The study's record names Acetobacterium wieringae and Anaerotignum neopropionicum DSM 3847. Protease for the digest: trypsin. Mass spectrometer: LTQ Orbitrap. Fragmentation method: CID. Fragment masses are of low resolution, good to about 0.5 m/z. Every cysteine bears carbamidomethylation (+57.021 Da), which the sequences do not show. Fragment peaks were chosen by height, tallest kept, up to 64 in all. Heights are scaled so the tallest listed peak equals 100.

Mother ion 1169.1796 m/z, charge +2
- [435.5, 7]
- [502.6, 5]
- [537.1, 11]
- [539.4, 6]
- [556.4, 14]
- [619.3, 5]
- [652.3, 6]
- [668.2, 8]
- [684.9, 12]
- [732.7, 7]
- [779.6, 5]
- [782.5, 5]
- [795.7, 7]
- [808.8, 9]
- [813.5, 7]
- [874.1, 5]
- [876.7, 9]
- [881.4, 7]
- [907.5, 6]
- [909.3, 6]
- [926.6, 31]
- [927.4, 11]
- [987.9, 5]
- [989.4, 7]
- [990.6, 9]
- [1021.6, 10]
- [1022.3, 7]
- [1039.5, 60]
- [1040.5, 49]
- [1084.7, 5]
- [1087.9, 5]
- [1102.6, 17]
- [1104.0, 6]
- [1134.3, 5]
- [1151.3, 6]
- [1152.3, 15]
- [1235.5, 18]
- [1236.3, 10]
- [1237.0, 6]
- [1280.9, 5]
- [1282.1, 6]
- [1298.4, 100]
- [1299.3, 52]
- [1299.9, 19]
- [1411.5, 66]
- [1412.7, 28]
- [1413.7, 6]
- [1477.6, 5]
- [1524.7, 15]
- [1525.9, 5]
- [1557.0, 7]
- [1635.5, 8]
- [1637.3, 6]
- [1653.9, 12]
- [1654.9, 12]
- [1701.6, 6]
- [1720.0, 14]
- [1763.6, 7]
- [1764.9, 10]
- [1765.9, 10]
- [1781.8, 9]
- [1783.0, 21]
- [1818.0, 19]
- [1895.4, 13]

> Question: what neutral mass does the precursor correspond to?
From (m/z − 1.00728) × 2 we get 2336.345 Da.

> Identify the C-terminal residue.
K, lysine.

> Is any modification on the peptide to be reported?
No modifications to list.

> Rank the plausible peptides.
KISNIQEILPVLEQIVQTGSK - 99%

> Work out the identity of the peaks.
619.3,y6
989.4,y9
1102.6,y10
1298.4,y12
1411.5,y13
1524.7,y14
1653.9,y15
1781.8,y16
556.4,b5
813.5,b7
926.6,b8
1039.5,b9
1235.5,b11
1477.6,b13
1818.0,b16
1084.7,y10-18
1764.9,y16-17
909.3,b8-17
1021.6,b9-18
1022.3,b9-17
927.4,b8 isotope
1040.5,b9 isotope
1299.3,y12 isotope
1412.7,y13 isotope
1525.9,y14 isotope
1654.9,y15 isotope
1765.9,y16-17 isotope

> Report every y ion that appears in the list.
y6, y9, y10, y12, y13, y14, y15 and y16.